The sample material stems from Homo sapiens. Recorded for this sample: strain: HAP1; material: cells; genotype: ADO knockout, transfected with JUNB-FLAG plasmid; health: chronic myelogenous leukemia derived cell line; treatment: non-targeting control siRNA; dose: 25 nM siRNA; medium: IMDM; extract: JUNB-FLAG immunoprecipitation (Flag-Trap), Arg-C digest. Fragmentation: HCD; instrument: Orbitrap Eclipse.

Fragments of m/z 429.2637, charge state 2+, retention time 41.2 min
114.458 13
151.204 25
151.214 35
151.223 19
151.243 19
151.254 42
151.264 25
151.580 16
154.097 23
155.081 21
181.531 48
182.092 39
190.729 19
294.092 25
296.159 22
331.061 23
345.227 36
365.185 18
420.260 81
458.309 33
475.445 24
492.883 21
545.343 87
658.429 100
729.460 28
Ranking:
- QALSLLGR [99%]
Monoisotopic mass: 856.5131 Da
Backbone bonds with an ion: 5 of 7
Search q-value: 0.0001
Taxon: Homo sapiens
Precursor neutral mass: 856.513 Da
Fragment assignments: b2-18 = 182.092, b3-17 = 296.159, y3 = 345.227, p-18(2+) = 420.260, y4 = 458.309, y5 = 545.343, y6 = 658.429, y7 = 729.460